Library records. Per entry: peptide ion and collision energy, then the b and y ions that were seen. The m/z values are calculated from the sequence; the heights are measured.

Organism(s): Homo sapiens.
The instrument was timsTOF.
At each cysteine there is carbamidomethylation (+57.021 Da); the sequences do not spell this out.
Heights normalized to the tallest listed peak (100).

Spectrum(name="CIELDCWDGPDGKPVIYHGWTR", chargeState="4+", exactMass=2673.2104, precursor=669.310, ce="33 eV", peaks=[(274.122, 15, "b2"), (328.667, 37, "y5^2+"), (403.165, 45, "b3"), (462.246, 29, "y3"), (466.741, 9, "y7^2+"), (516.249, 22, "b4"), (519.267, 46, "y4"), (564.801, 34, "y9^2+"), (628.849, 24, "y10^2+"), (631.276, 18, "b5"), (656.326, 17, "y5"), (657.359, 25, "y11^2+"), (714.873, 31, "y12^2+"), (763.399, 46, "y13^2+"), (791.306, 47, "b6"), (791.910, 28, "y14^2+"), (819.390, 36, "y6"), (849.423, 100, "y15^2+"), (928.421, 21, "b16^2+"), (932.474, 17, "y7"), (942.463, 25, "y16^2+"), (1022.478, 39, "y17^2+"), (1031.542, 23, "y8"), (1079.992, 19, "y18^2+"), (1092.412, 10, "b8"), (1128.595, 25, "y9"), (1149.434, 25, "b9"), (1201.055, 32, "y20^2+")])

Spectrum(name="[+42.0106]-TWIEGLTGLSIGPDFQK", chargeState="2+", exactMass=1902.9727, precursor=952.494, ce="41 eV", peaks=[(330.145, 54, "b2"), (443.229, 45, "b3"), (572.271, 23, "b4"), (629.293, 69, "b5"), (634.320, 26, "y5"), (691.341, 100, "y6"), (742.377, 53, "b6"), (804.425, 56, "y7"), (843.425, 31, "b7"), (891.457, 53, "y8"), (900.446, 18, "b8"), (1004.541, 30, "y9"), (1013.530, 60, "b9"), (1061.563, 19, "y10"), (1100.562, 23, "b10"), (1162.610, 18, "y11"), (1275.694, 45, "y12"), (1332.716, 40, "y13"), (1461.758, 36, "y14")])

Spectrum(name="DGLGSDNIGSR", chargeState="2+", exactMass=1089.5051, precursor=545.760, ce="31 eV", peaks=[(262.151, 28, "y2"), (286.140, 41, "b3"), (319.172, 17, "y3"), (343.161, 20, "b4"), (430.193, 16, "b5"), (432.257, 18, "y4"), (545.220, 10, "b6"), (546.299, 46, "y5"), (659.263, 12, "b7"), (661.326, 65, "y6"), (748.358, 69, "y7"), (805.380, 100, "y8"), (916.401, 9, "b10"), (918.464, 12, "y9")])

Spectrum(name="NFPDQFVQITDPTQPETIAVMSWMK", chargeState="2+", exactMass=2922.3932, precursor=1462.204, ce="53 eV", peaks=[(781.374, 79, "y6"), (848.394, 35, "b7"), (976.452, 100, "b8"), (1089.536, 41, "b9"), (1305.611, 35, "b11")])

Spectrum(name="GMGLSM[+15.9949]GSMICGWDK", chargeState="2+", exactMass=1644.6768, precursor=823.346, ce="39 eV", peaks=[(246.091, 100, "b3"), (262.140, 68, "y2"), (359.175, 92, "b4"), (446.207, 58, "b5"), (505.241, 75, "y4"), (593.242, 99, "b6"), (665.271, 97, "y5"), (778.355, 69, "y6"), (909.396, 61, "y7"), (981.420, 75, "b10"), (996.428, 27, "y8"), (1053.449, 32, "y9"), (1200.485, 31, "y10"), (1287.517, 29, "y11"), (1384.552, 44, "b13")])